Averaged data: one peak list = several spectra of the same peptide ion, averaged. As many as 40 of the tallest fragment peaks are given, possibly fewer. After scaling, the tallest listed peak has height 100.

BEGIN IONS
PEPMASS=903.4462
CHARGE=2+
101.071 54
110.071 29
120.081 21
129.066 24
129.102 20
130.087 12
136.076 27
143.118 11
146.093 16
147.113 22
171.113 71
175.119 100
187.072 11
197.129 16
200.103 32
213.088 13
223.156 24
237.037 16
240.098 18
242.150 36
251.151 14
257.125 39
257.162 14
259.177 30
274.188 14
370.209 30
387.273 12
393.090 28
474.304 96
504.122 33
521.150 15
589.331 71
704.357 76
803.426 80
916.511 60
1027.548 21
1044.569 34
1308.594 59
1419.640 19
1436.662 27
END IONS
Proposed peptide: (bz)-LGAQQC(cam)QLVDDSLVR
Conf.: almost certain
Chemical formula: C77H124N22O26S | Matched intensity: 57% | Backbone bonds with an ion: 9 of 14 | Source protein: CTP synthase (pyrG, P0A7E5) | Location: 441-455
Peak labels: 175.12: y1, 274.19: y2, 387.27: y3, 474.30: y4, 589.33: y5, 704.36: y6, 803.43: y7, 916.51: y8, 1044.57: y9, 257.16: y2-NH3, 1027.55: y9-NH3, 129.07: int GA, 200.10: int AQ, 242.15: int QL, 257.13: int QQ, 101.07: Q immonium

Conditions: The sample derives from Escherichia coli. Method used for fragmentation: HCD.